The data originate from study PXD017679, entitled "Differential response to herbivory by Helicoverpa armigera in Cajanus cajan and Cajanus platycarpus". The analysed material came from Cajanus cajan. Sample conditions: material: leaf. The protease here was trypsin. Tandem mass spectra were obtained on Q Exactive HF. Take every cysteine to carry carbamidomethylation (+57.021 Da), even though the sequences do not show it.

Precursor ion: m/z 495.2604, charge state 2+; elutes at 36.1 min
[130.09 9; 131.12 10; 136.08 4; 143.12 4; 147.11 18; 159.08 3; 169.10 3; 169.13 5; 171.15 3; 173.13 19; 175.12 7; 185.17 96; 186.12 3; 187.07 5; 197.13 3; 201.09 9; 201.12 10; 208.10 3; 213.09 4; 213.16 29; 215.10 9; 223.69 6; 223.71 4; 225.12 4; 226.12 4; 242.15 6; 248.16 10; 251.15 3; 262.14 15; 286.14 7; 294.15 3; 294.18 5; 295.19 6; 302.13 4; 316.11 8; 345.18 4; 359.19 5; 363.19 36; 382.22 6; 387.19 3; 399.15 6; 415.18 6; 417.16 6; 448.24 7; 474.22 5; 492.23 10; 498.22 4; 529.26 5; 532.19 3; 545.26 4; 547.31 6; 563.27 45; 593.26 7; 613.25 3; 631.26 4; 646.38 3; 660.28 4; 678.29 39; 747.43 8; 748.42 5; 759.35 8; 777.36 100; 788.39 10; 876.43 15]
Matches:
* LVVDAETDK (prob. 0.99)
Mods: none | Elemental formula: C42H72N10O17 | Calculated monoisotopic mass: 988.5077 Da | Mass error: -1.5 ppm | Cleavages seen: 8 of 8 | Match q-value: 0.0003 | Source protein: Glutathione reductase (KK1_027338, A0A151S7T2) | Neutral mass: 988.506 Da
Peak assignments: 777.36 y7 | 185.17 a2 | 563.27 y5 | 678.29 y6 | 363.19 y3 | 213.16 b2 | 147.11 y1 | 876.43 y8 | 262.14 y2 | 492.23 y4 | 130.09 y1-NH3 | 215.10 int(VD) | 201.09 int(AE) | 316.11 int(DAE) | 759.35 y7-H2O | 286.14 int(VDA) | 417.16 int(DAET) | 415.18 int(VDAE) | 187.07 int(DA) | 474.22 y4-H2O | 545.26 y5-H2O | 660.28 y6-H2O | 302.13 int(AET) | 345.18 y3-H2O | 159.08 int(DA-CO)